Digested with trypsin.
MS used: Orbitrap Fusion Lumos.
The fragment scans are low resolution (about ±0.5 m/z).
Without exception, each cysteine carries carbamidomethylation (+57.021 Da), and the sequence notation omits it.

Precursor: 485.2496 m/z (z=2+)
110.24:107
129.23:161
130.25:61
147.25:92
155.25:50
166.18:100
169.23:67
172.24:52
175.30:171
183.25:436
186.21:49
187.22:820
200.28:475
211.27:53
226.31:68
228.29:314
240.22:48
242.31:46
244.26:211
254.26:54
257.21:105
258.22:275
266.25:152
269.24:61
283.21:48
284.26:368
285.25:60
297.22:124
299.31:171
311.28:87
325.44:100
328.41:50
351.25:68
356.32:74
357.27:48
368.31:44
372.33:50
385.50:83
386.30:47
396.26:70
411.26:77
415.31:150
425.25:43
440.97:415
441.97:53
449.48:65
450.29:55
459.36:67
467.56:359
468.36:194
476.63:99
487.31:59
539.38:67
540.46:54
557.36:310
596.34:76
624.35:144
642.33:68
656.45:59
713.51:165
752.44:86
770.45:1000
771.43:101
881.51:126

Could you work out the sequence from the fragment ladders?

The neutral mass of the precursor (m/z 485.2496, 2+) is 968.485 Da.

y ions, from the C-terminus, starting at water plus a proton (19.018):
y1 147.25: +128.23 = K/Q
y2 284.26: +137.01 = H
y3 415.31: +131.05 = M
y5 557.36: +142.05 = a gap consistent with A + A
y6 656.45: +99.09 = V
y7 713.51: +57.06 = G
y8 770.45: +56.94 = G
Subtract the last y ion from the whole peptide (MH+): 199.04 = maybe A + K/Q; order not shown

Here is the b series, read from the N-terminus and starting from a proton (1.007):
b2 200.28: +199.27 = maybe A + K/Q; order not shown
b3 257.21: +56.93 = G

From these steps alone: <199.27>GGV<142.05>MH(K/Q).

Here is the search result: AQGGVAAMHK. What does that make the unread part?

AQ weighs 199.096, for the gap of 199.27.
AA weighs 142.074, for the gap of 142.05.
Total: 968.486 Da calculated, 968.485 Da from the precursor.

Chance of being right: 99%
Interpreted peaks:
- imm(H), 110.24
- y1-18, 129.23
- y1, 147.25
- a2, 172.24
- b2-17, 183.25
- b2, 200.28
- b3-17, 240.22
- b3, 257.21
- y2-18, 266.25
- y2, 284.26
- b4-17, 297.22
- b5-17, 396.26
- y3, 415.31
- parent-18^2+, 476.63
- y5-18, 539.38
- y5, 557.36
- y6, 656.45
- y7, 713.51
- y8-18, 752.44
- y8, 770.45
- y8 isotope, 771.43
- y9-17, 881.51